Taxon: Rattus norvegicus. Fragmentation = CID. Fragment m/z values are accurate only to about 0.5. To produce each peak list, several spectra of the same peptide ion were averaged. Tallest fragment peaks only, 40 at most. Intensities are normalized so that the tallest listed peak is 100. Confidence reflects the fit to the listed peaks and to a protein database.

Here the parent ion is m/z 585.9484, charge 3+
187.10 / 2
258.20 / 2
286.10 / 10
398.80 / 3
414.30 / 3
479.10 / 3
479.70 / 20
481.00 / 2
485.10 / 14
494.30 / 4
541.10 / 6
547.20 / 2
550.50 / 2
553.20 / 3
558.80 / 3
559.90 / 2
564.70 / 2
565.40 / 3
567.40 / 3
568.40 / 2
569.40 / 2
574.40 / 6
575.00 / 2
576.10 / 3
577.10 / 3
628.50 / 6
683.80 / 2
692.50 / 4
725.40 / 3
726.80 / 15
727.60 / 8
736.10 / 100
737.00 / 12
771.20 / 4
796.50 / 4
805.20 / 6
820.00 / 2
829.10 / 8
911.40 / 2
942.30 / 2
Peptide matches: {"VWSQAC(cam)LDAC(cam)APHLK": 0.99}
Formula: C76H118N22O22S2; Explained intensity: 62%; Protein match: Xylulose kinase (Xylb, Q3MIF4); Protein positions: 228-242; Organism: Rattus norvegicus; Residues whose order the peaks leave open: A5-L7, P12-K15
Peaks accounted for: 494.30 y4, 565.40 y5, 725.40 y6, 398.80 y7++, 911.40 y8, 628.50 y11++, 692.50 y12++, 736.10 y13++, 829.10 y14++, 286.10 b2, 726.80 y13-H2O++, 485.10 y13-H2O+++, 414.30 b7-H2O++, 258.20 a2